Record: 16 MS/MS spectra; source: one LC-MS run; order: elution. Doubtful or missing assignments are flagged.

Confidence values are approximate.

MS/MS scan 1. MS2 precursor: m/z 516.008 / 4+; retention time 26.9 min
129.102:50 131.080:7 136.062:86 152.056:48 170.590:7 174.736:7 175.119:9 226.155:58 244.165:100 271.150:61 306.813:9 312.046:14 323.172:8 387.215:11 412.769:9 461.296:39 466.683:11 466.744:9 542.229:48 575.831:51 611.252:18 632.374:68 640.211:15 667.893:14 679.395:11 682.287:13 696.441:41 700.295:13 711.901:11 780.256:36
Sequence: RNS(ph)SDSAIDNPKPNKLPK (confidence 0.75); RNSS(ph)DSAIDNPKPNKLPK (confidence 0.25)
The fragments leave the site open.
Peak assignments under the best match: 244.165 y2 | 696.441 y6 | 412.769 y7²⁺ | 461.296 y8²⁺ | 575.831 y10²⁺ | 632.374 y11²⁺ | 667.893 y12²⁺ | 271.150 b2 | 640.211 b5 | 129.102 y1-H2O | 226.155 y2-H2O | 170.590 b3-H3PO4²⁺ | 542.229 b5-H3PO4 | 700.295 b7-H3PO4 | 780.256 b7-H2O

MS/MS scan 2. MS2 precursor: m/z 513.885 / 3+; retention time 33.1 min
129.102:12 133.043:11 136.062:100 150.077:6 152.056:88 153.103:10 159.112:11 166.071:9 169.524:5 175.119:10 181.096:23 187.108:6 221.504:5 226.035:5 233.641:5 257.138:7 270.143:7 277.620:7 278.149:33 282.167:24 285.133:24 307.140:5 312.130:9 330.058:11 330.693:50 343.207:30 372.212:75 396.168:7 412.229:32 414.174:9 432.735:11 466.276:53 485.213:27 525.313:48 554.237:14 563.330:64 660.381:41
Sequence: HFEASC(cam)GQLS(ph)PAR (confidence 0.99)
Molecular formula: C61H95N20O23PS | Matched intensity: 25% | Cleavages seen: 5 of 12
Peak assignments: 175.119 y1 | 343.207 y3 | 285.133 b2 | 414.174 b3 | 485.213 b4 | 412.229 y4-H3PO4 | 525.313 y5-H3PO4 | 396.168 b3-H2O | 554.237 b5-H2O | 277.620 b5-H2O²⁺ | 257.138 a2 | 133.043 imm. C(cam)

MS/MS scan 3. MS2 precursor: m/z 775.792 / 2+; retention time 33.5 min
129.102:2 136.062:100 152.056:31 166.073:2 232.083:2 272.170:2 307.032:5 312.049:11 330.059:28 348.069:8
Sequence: KTS(ph)QS(ph)EEEEAPR (confidence 0.25); KT(ph)SQS(ph)EEEEAPR (confidence 0.20); KT(ph)S(ph)QSEEEEAPR (confidence 0.15); another sequence or form (confidence 0.40)
The fragments leave the site open.
Peak assignments under the best match: 272.170 y2

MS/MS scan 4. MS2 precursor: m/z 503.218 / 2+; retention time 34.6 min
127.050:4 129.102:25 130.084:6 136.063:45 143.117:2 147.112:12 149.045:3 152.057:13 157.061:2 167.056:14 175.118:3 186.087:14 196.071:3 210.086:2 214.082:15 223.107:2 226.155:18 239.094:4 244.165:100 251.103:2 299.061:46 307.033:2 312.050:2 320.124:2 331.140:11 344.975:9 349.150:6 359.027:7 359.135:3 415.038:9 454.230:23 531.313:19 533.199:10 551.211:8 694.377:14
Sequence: GS(ph)SYSSIPK (confidence 0.80); GSS(ph)YSSIPK (confidence 0.15)
The fragments leave the site open.
Peak assignments under the best match: 147.112 y1 | 244.165 y2 | 531.313 y5 | 694.377 y6 | 129.102 y1-H2O | 130.084 y1-NH3 | 226.155 y2-H2O | 127.050 b2-H3PO4 | 214.082 b3-H3PO4 | 551.211 b6-H3PO4 | 454.230 precursor-H3PO4²⁺ | 223.107 int(SY-CO) | 251.103 int(SY)

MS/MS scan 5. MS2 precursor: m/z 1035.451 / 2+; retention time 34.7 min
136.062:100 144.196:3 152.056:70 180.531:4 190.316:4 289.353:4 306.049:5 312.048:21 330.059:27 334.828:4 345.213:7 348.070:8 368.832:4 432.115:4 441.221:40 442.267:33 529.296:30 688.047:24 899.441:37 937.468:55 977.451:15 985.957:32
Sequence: RSS(ph)QPS(ph)PTAVPASDSPPTK (confidence 0.35); RS(ph)SQPS(ph)PTAVPASDSPPTK (confidence 0.30); RSS(ph)QPSPT(ph)AVPASDSPPTK (confidence 0.10); RS(ph)SQPSPT(ph)AVPASDSPPTK (confidence 0.10); another sequence or form (confidence 0.15)
The fragments leave the site open.
Peak assignments under the best match: 345.213 y3 | 442.267 y4 | 529.296 y5 | 899.441 y9 | 441.221 b4-H3PO4

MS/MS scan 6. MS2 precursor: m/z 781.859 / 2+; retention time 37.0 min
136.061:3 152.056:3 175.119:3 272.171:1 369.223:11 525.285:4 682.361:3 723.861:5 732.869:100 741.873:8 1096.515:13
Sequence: SAGAENPRPFS(ph)PPR (confidence 0.90)
Molecular formula: C64H100N21O23P | Matched intensity: 88% | Cleavages seen: 3 of 13
Peak assignments: 175.119 y1 | 272.171 y2 | 369.223 y3 | 682.361 y6-H3PO4 | 525.285 y9-H3PO4²⁺ | 1096.515 b11-H3PO4 | 732.869 precursor-H3PO4²⁺

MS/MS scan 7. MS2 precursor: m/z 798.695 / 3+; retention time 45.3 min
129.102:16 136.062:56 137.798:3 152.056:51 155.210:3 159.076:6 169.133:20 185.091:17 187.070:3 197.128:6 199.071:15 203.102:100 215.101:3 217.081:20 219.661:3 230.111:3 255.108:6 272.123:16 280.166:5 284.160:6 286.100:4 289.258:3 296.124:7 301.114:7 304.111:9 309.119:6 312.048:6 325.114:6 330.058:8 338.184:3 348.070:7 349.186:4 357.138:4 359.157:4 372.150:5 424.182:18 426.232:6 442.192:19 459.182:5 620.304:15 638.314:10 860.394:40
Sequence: VGDST(ph)PVSEKPVSAAVDANASESP (confidence 0.65); VGDSTPVSEKPVS(ph)AAVDANASESP (confidence 0.10); VGDSTPVS(ph)EKPVSAAVDANASESP (confidence 0.05); another sequence or form (confidence 0.20)
The fragments leave the site open.
Peak assignments under the best match: 203.102 y2 | 272.123 b3 | 359.157 b4 | 860.394 b17²⁺ | 185.091 y2-H2O | 442.192 b5-H3PO4 | 638.314 b7-H3PO4 | 129.102 a2 | 159.076 int(SA) | 169.133 int(PV-CO) | 187.070 int(DA) | 197.128 int(PV) | 199.071 int(SE-H2O) | 215.101 int(VD) | 217.081 int(SE) | 230.111 int(SAA) | 284.160 int(PVS) | 301.114 int(DAN) | 304.111 int(SES) | 372.150 int(DANA) | 426.232 int(PVSAA)

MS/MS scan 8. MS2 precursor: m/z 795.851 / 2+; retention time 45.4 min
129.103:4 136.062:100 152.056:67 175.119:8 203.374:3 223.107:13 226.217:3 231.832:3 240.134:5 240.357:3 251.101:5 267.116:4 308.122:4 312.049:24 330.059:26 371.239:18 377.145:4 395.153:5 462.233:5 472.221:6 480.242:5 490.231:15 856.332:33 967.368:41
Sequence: SYGSLVQSAC(cam)S(ph)PVR (confidence 0.80); SYGSLVQS(ph)AC(cam)SPVR (confidence 0.05)
The fragments leave the site open.
Peak assignments under the best match: 175.119 y1 | 371.239 y3 | 856.332 y7 | 251.101 b2 | 308.122 b3 | 395.153 b4 | 967.368 y8-NH3 | 377.145 b4-H2O | 490.231 b5-H2O | 223.107 a2

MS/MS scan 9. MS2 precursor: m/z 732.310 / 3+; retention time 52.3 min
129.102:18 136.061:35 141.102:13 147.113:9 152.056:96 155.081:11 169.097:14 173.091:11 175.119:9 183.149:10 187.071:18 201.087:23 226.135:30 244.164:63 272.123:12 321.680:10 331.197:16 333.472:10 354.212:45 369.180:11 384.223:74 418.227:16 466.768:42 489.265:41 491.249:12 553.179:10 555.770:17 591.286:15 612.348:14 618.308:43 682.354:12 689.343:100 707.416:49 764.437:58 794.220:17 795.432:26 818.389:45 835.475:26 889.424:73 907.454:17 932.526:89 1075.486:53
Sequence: SSKAS(ph)LGS(ph)LEGEAEAEASSPK (confidence 0.25); S(ph)SKAS(ph)LGSLEGEAEAEASSPK (confidence 0.15); S(ph)S(ph)KASLGSLEGEAEAEASSPK (confidence 0.15); S(ph)SKASLGS(ph)LEGEAEAEASSPK (confidence 0.15); another sequence or form (confidence 0.30)
The fragments leave the site open.
Peak assignments under the best match: 147.113 y1 | 244.164 y2 | 331.197 y3 | 418.227 y4 | 489.265 y5 | 618.308 y6 | 689.343 y7 | 818.389 y8 | 889.424 y9 | 1075.486 y11 | 129.102 y1-H2O | 272.123 int(AEA)

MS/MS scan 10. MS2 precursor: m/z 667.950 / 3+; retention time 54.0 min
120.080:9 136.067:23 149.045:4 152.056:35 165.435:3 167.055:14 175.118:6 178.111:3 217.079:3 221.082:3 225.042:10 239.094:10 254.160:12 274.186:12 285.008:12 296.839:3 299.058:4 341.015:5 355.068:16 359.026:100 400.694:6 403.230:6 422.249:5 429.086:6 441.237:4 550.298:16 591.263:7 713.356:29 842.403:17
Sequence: RPS(ph)VASSVS(ph)EEYFEVR (confidence 0.45); RPS(ph)VASS(ph)VSEEYFEVR (confidence 0.30); RPS(ph)VAS(ph)SVSEEYFEVR (confidence 0.20)
The fragments leave the site open.
Peak assignments under the best match: 175.118 y1 | 274.186 y2 | 403.230 y3 | 550.298 y4 | 713.356 y5 | 842.403 y6 | 254.160 b2 | 591.263 b5 | 422.249 b4-H3PO4 | 120.080 imm. F

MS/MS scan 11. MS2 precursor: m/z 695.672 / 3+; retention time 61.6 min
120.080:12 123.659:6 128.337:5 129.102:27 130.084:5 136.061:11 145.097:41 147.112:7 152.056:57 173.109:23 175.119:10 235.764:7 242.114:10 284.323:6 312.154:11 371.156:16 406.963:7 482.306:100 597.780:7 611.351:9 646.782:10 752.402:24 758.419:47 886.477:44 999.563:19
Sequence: TAS(ph)EINFDKLQFEPPLR (confidence 0.55); T(ph)ASEINFDKLQFEPPLR (confidence 0.40)
The fragments leave the site open.
Peak assignments under the best match: 175.119 y1 | 482.306 y4 | 611.351 y5 | 758.419 y6 | 886.477 y7 | 999.563 y8 | 752.402 y12²⁺ | 242.114 b3-H3PO4 | 371.156 b4-H3PO4 | 145.097 a2 | 120.080 imm. F

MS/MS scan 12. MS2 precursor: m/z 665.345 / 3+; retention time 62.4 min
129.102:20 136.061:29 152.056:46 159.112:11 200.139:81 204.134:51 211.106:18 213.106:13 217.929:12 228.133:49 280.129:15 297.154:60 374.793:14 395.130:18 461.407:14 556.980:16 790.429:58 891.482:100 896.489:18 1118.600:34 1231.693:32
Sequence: NLS(ph)PTAVINITSEKLEGK (confidence 0.90)
Molecular formula: C83H145N22O32P | Matched intensity: 73% | Cleavages seen: 7 of 17
Peak assignments: 204.134 y2 | 790.429 y7 | 891.482 y8 | 1118.600 y10 | 1231.693 y11 | 228.133 b2 | 395.130 b3 | 129.102 y1-H2O | 211.106 b2-NH3 | 297.154 b3-H3PO4 | 200.139 a2

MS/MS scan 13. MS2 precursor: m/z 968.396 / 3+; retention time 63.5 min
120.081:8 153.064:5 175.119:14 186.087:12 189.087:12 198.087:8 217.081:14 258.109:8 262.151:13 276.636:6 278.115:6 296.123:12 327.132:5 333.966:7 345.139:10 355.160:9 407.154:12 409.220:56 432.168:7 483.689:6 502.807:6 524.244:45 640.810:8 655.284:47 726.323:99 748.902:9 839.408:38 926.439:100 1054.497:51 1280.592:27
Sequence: SEQSSM(ox)SIEFGQES(ph)PEQSLAMDFSR (confidence 0.65); SEQSSM(ox)S(ph)IEFGQESPEQSLAMDFSR (confidence 0.15); SEQSS(ph)M(ox)SIEFGQESPEQSLAMDFSR (confidence 0.10); SEQS(ph)SM(ox)SIEFGQESPEQSLAMDFSR (confidence 0.05)
The fragments leave the site open.
Peak assignments under the best match: 175.119 y1 | 262.151 y2 | 409.220 y3 | 524.244 y4 | 655.284 y5 | 726.323 y6 | 839.408 y7 | 926.439 y8 | 1054.497 y9 | 1280.592 y11 | 217.081 b2 | 345.139 b3 | 432.168 b4 | 327.132 b3-H2O | 189.087 a2 | 186.087 int(GQ) | 258.109 int(EQ) | 355.160 int(PEQ) | 120.081 imm. F

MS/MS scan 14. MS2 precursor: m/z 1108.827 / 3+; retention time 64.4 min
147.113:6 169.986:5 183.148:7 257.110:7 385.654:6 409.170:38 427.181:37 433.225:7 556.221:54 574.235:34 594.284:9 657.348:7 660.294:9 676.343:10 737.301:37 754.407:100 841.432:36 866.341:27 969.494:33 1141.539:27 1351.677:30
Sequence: (ac)-VDSTEYEVASQPEVETS(ph)PLGDGASPGPEQVK (confidence 0.60); (ac)-VDSTEYEVAS(ph)QPEVETSPLGDGASPGPEQVK (confidence 0.20); (ac)-VDSTEYEVASQPEVET(ph)SPLGDGASPGPEQVK (confidence 0.10)
The fragments leave the site open.
Peak assignments under the best match: 147.113 y1 | 657.348 y6 | 754.407 y7 | 841.432 y8 | 969.494 y10 | 1141.539 y12 | 1351.677 y14 | 676.343 y14²⁺ | 257.110 b2 | 574.235 b5 | 737.301 b6 | 866.341 b7 | 427.181 b4-H2O | 556.221 b5-H2O

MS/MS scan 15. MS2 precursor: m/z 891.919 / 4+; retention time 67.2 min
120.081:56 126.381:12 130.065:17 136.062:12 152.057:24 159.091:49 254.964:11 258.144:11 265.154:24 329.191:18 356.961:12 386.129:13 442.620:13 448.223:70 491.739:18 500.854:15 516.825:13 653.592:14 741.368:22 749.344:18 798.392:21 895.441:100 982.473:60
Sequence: ESLPTS(ph)PPWTPGASRPPSSLDGWVSPGPWEPGR (confidence 0.20); ESLPTSPPWT(ph)PGASRPPSSLDGWVSPGPWEPGR (confidence 0.15); ES(ph)LPTSPPWTPGASRPPSSLDGWVSPGPWEPGR (confidence 0.05); another sequence or form (confidence 0.60)
The fragments leave the site open.
Peak assignments under the best match: 329.191 y3 | 741.368 y6 | 798.392 y7 | 895.441 y8 | 448.223 y8²⁺ | 982.473 y9 | 491.739 y9²⁺ | 159.091 imm. W

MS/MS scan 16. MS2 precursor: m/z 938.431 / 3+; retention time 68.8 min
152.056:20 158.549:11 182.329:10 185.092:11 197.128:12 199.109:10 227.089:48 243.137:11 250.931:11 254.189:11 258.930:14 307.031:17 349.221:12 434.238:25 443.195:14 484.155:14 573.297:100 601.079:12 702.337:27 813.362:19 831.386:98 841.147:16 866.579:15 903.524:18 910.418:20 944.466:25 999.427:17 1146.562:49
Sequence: PS(ph)PLGPPC(cam)LPVMDPETTLEEPETAR (confidence 0.90)
Molecular formula: C118H190N29O44PS2 | Matched intensity: 58% | Cleavages seen: 6 of 24
Peak assignments: 573.297 y5 | 702.337 y6 | 831.386 y7 | 944.466 y8 | 1146.562 y10 | 999.427 b9 | 813.362 y7-H2O | 434.238 b5-H3PO4 | 197.128 int(PV) | 443.195 int(PVMD)

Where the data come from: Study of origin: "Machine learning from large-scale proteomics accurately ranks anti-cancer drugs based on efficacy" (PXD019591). Sample from Homo sapiens. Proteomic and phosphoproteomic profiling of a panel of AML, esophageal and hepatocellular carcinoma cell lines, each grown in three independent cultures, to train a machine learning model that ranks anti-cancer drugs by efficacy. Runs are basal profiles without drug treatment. Recorded for this sample: material: cancer cell line. Enzyme: trypsin. The instrument was Q Exactive Plus.